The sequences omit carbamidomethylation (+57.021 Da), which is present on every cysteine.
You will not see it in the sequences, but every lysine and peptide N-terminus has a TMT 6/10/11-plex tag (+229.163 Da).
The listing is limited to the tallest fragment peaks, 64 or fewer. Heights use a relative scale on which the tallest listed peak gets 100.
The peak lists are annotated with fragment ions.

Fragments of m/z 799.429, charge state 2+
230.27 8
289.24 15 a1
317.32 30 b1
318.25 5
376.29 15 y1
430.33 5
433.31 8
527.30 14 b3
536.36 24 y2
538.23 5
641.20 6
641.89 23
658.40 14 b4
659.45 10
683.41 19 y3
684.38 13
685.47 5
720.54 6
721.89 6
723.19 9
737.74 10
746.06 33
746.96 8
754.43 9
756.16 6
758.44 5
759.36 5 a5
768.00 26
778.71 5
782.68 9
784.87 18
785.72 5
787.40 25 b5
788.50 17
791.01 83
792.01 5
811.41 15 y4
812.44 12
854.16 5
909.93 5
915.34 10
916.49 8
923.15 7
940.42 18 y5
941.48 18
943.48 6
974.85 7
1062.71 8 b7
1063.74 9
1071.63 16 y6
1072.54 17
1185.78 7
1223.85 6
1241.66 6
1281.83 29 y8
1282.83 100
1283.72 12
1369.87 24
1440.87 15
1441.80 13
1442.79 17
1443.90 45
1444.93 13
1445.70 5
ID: SPLMEQFCK, almost certain, 99%
Modifications: only the fixed ones; Formula: C65[13C]8H118N14[15N]2O19S2; Theoretical neutral mass: 1596.8410 Da; Intensity explained: 26%; Bond coverage: 7 of 8; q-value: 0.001; Source protein: Trafficking protein particle complex subunit 2-like protein (PAPYR_3611, A0ABQ8UP46); Location: 93-101; Organism: Paratrimastix pyriformis; Observed mass: 1596.843 Da; Residues the ladder does not order: P2-L3

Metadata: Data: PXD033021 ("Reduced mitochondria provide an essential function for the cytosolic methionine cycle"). The sample was prepared from Paratrimastix pyriformis. Recorded for this sample: material: cells; tmt channels: differential centrifugation subcellular fractions (LOPIT). Digestion was done with trypsin. MS2 spectra: CID, acquired on Orbitrap Fusion. Fragment masses are of low resolution, good to about 0.5 m/z.